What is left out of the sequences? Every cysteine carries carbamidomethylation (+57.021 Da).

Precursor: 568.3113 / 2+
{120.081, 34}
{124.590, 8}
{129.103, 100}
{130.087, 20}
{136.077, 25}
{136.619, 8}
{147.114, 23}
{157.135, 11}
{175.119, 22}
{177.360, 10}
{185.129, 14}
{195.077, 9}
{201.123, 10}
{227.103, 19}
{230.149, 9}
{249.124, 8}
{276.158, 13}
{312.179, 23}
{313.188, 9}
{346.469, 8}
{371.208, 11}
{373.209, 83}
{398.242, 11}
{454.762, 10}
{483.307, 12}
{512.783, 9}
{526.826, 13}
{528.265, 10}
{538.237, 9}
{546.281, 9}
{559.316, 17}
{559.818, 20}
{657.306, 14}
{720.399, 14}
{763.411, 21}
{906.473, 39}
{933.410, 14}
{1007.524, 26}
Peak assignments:
147.11  y1
276.16  y2
373.21  y3
720.40  y6
906.47  y7
1007.52  y8
230.15  b2
763.41  b6
129.10  y1-H2O
130.09  y1-NH3
546.28  b4-NH3
559.32  prec-H2O++
201.12  SI internal
227.10  PE internal
120.08  immonium F
559.82  prec-H2O++ iso1
Suggested sequence: KTWFSIPEK
ID confidence: confident, 99%
Monoisotopic mass: 1134.6073 Da | Matched intensity: 63% | Bonds covered: 6 of 8 | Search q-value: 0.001 | Neutral mass: 1134.608 Da | Order not shown by the fragments: F4-I6

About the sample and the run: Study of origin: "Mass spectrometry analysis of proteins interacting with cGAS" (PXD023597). Derived from Homo sapiens. Cell lysates immunoprecipitated with S-protein agarose; eluates separated by SDS-PAGE, whole lane cut into 2-mm slices, trypsin-digested, analysed by LC-MS/MS on an Orbitrap Elite; searched with Proteome Discoverer 2.3 against human UniProt. Sample details: strain: HEK293A; material: cell lysate immunoprecipitate; extract: S-protein agarose pull-down, SDS-PAGE gel slices, trypsin digest. Digested with trypsin. The measurements used LTQ Orbitrap Elite as the mass spectrometer and HCD for fragmentation.